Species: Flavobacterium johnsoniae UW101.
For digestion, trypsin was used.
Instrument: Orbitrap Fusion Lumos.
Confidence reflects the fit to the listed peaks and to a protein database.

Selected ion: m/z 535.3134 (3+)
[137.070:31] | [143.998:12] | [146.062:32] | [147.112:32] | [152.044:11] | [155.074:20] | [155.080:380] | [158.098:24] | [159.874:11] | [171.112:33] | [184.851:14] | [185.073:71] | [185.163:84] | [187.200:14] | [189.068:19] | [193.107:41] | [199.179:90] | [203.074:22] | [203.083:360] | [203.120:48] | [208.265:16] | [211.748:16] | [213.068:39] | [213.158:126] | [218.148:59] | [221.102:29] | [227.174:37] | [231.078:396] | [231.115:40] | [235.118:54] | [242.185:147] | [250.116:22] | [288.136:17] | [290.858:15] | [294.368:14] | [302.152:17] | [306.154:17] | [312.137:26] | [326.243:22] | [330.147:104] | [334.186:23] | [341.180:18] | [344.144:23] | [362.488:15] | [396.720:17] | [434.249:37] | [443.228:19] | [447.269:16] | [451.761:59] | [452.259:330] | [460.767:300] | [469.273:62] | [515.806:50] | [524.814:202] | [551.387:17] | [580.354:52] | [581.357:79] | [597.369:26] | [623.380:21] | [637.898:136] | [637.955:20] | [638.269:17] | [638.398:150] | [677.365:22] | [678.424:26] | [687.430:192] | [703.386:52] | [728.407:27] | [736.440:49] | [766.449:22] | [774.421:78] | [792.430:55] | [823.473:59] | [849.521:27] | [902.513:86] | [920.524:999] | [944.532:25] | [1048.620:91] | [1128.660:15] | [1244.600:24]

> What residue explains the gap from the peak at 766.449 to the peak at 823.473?
The observed gap, 57.024, agrees with the residue mass of glycine (G), 57.021.

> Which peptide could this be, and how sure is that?
1. (+26.02)-GM(+15.99)VIIKPGSVKPHAK (prob. 85%)

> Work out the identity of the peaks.
147.112 y1, 218.148 y2, 452.259 y4, 580.354 y5, 766.449 y7, 823.473 y8, 920.524 y9, 460.767 y9^2, 1048.620 y10, 524.814 y10^2, 581.357 y11^2, 637.898 y12^2, 687.430 y13^2, 231.078 b2, 330.147 b3, 443.228 b4, 434.249 y4-H2O, 902.513 y9-H2O, 451.761 y9-H2O^2, 515.806 y10-H2O^2, 678.424 y13-H2O^2, 213.068 b2-H2O, 312.137 b3-H2O, 203.083 a2, 302.152 a3, 155.080 PG internal, 185.163 VI-CO internal, 199.179 II-CO internal, 213.158 VI internal, 227.174 II internal, 235.118 PH internal, 242.185 IK internal, 306.154 PHA internal, 326.243 VII internal, 341.180 PGSV internal, 469.273 PGSVK internal, 638.398 y12^2 13C

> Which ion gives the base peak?
The peak at m/z 920.524 is y9: the last 9 residues (PGSVKPHAK), charge 1+.

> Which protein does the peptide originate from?
Elongation factor Tu (tuf, A5FIJ9), residues 291 to 305.

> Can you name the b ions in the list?
b2, b3 and b4.